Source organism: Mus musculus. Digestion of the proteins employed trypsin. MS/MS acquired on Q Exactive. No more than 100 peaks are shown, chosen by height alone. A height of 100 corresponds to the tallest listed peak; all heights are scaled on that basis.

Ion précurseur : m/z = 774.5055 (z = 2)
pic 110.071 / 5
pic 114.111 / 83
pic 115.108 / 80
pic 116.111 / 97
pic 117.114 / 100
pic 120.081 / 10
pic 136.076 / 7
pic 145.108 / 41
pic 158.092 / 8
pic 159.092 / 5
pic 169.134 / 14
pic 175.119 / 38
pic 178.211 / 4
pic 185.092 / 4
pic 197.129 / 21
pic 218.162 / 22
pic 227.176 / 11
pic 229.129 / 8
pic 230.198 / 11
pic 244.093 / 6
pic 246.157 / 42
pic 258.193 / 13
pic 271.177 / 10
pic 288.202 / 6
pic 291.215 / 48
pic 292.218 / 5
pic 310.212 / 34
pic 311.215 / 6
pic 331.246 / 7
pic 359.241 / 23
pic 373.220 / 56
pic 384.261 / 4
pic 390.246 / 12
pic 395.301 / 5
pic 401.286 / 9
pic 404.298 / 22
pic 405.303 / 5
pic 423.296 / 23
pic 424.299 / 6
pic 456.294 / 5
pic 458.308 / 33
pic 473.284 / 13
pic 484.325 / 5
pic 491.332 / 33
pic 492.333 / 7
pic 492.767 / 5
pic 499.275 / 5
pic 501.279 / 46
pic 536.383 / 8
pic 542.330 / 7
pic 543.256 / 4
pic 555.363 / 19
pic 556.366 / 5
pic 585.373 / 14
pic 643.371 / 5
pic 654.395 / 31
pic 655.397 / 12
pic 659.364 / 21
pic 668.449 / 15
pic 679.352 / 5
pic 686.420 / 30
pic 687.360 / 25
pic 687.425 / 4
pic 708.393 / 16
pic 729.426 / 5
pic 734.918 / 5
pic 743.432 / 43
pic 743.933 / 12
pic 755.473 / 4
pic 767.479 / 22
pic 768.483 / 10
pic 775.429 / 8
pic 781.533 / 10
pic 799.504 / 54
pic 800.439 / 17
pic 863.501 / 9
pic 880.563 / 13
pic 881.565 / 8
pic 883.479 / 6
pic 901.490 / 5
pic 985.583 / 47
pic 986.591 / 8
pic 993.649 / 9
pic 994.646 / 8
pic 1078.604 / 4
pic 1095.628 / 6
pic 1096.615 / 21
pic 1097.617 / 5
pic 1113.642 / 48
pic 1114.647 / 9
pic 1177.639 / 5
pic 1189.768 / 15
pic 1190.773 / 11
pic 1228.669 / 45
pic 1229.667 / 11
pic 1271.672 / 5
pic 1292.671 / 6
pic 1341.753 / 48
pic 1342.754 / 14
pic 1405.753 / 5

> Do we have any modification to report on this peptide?
Yes. On the peptide: an iTRAQ 4-plex tag on the N-terminus and an iTRAQ 4-plex tag on K11.

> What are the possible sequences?
(+144.10)-TLPVLLLYSIK(+144.10)
Match confidence: high

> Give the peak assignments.
114.11 reporter, 115.11 reporter, 116.11 reporter, 117.11 reporter, 136.08 imm(Y), 145.11 tag ion, 218.16 a1, 246.16 b1, 291.22 y1, 292.22 y1 isotope, 310.21 internal-LPV, 311.22 internal-LPV isotope, 331.25 a2, 359.24 b2, 404.30 y2, 405.30 y2 isotope, 423.30 internal-LPVL, 424.30 internal-LPVL isotope, 456.29 b3, 491.33 y3, 492.33 y3 isotope, 536.38 internal-PVLLL, 555.36 b4, 556.37 b4 isotope, 654.40 y4, 655.40 y4 isotope, 668.45 b5, 767.48 y5, 768.48 y5 isotope, 781.53 b6, 880.56 y6, 881.57 y6 isotope, 993.65 y7, 994.65 y7 isotope, 1189.77 y9, 1190.77 y9 isotope